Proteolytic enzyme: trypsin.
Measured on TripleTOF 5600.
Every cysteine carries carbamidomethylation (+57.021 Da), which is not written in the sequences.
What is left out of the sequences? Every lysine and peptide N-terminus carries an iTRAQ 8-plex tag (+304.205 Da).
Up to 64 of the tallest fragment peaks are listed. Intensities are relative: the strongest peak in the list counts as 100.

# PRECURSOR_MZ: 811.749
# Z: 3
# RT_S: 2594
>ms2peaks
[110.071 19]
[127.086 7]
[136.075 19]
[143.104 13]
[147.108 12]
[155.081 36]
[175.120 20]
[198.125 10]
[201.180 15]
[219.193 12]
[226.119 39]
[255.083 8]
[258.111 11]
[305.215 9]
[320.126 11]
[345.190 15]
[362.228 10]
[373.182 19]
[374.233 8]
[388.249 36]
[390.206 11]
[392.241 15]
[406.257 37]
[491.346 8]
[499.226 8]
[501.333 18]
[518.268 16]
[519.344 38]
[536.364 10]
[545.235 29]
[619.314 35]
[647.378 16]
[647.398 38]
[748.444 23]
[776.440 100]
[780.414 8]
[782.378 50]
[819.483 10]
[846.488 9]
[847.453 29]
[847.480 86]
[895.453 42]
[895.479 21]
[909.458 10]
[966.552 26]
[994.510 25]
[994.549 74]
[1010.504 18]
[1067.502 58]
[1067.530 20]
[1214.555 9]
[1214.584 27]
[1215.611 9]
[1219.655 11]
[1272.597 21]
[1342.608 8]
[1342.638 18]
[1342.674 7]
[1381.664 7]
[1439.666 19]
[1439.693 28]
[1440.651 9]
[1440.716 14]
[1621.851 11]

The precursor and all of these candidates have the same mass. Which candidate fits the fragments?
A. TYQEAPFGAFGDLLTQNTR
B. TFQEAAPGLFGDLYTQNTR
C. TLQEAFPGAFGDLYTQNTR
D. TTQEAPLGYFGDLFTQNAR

Pick C, TLQEAFPGAFGDLYTQNTR. The b and y ions that match come to 6 for A, 11 for B, 18 for C and 2 for D.

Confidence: 0.99
Fragment annotation:
* 127.086 = internal-PG-CO
* 136.075 = imm Y
* 155.081 = internal-PG
* 175.120 = y1
* 226.119 = internal-PGA
* 373.182 = y3-NH3
* 390.206 = y3
* 406.257 = b1
* 491.346 = a2
* 501.333 = b2-H2O
* 518.268 = y4
* 519.344 = b2
* 545.235 = internal-PGAFGD
* 619.314 = y5
* 647.398 = b3
* 748.444 = a4
* 776.440 = b4
* 782.378 = y6
* 819.483 = a5
* 847.480 = b5
* 895.453 = y7
* 966.552 = a6
* 994.549 = b6
* 1010.504 = y8
* 1067.502 = y9
* 1214.584 = y10
* 1219.655 = b9
* 1342.638 = y12
* 1439.693 = y13